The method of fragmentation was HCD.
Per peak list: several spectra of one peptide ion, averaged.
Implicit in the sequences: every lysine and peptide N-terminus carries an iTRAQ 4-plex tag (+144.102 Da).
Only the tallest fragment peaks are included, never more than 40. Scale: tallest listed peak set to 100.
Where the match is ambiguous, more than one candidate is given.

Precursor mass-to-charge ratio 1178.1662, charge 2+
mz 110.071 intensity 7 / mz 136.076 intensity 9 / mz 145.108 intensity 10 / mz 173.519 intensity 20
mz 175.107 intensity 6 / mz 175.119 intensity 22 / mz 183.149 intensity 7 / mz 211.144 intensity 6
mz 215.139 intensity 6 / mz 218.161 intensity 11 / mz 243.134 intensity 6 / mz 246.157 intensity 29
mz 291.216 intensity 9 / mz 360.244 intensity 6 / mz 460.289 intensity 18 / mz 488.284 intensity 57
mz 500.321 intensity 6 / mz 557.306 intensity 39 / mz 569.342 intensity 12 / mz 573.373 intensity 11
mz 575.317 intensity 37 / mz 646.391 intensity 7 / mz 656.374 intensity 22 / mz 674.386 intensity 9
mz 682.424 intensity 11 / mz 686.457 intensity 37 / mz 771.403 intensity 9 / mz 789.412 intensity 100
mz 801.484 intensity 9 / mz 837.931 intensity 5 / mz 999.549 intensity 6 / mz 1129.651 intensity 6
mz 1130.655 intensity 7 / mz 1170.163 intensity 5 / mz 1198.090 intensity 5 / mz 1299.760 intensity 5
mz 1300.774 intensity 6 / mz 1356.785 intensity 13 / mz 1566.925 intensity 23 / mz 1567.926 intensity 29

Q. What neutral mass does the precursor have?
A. 2354.318 Da = 2 × (m/z − 1.00728).

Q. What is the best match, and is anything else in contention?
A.
* TLESVDPLGGLNTIDILTAIR [near certain, 99%]

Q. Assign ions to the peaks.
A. 145.108 cleaved tag, 175.119 y1, 183.149 int(PL-CO), 211.144 int(PL), 215.139 int(TI), 218.161 a1, 243.134 int(LE), 246.157 b1, 460.289 y4, 488.284 b3, 557.306 b4-H2O, 573.373 y5, 575.317 b4, 646.391 a5, 656.374 b5-H2O, 674.386 b5, 686.457 y6, 771.403 b6-H2O, 789.412 b6, 801.484 y7, 999.549 b8, 1129.651 y10, 1130.655 y10+i, 1299.760 y12, 1300.774 y12+i, 1356.785 y13, 1566.925 y15, 1567.926 y15+i

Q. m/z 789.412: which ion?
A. At m/z 789.412: b6, corresponding to the first 6 residues (TLESVD), charge 1+.

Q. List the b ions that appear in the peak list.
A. b1, b3, b4, b5, b6 and b8.

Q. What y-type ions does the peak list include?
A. y1, y4, y5, y6, y7, y10, y12, y13 and y15.